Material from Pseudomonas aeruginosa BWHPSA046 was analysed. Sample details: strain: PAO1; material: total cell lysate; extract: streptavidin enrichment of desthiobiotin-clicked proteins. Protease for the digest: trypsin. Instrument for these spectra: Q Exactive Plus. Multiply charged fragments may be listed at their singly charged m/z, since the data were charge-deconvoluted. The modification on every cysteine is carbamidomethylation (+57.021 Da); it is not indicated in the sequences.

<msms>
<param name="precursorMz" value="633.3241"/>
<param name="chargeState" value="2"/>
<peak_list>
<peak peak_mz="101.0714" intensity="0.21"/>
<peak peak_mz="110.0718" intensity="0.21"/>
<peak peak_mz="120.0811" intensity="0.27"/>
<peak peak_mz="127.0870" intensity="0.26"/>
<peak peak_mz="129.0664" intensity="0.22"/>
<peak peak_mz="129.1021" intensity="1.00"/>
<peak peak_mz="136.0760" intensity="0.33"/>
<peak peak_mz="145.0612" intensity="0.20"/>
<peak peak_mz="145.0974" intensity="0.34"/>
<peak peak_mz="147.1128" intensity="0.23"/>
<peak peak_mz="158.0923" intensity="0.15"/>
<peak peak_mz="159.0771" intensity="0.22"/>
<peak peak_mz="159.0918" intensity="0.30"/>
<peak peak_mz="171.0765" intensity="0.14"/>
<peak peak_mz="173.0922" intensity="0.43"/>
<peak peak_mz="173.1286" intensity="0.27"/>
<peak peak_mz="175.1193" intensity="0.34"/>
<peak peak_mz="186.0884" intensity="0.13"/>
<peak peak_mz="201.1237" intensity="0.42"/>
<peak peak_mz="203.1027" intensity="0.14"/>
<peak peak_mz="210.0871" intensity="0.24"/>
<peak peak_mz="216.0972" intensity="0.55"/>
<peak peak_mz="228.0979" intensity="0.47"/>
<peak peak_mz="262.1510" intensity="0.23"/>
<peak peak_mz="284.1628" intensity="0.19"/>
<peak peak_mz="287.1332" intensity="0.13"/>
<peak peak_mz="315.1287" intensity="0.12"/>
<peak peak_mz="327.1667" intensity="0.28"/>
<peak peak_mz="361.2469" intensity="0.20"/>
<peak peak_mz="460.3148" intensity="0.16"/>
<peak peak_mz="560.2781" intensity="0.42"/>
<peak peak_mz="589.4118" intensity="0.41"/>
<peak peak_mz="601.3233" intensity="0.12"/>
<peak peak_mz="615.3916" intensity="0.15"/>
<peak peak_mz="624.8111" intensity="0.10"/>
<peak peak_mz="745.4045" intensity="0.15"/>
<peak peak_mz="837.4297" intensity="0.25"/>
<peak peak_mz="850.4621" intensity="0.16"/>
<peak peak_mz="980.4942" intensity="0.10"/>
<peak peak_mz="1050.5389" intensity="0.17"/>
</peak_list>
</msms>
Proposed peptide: TNAENEFVTIK (fair, 80%); something unlisted (speculative, 20%)
Fragment ions:
* 129.1021 = y1-H2O
* 216.0972 = b2
* 120.0811 = immonium F
* 147.1128 = y1
* 361.2469 = y3
* 1050.5389 = y9
* 850.4621 = y7
* 460.3148 = y4
* 287.1332 = b3
* 624.8111 = prec-NH3++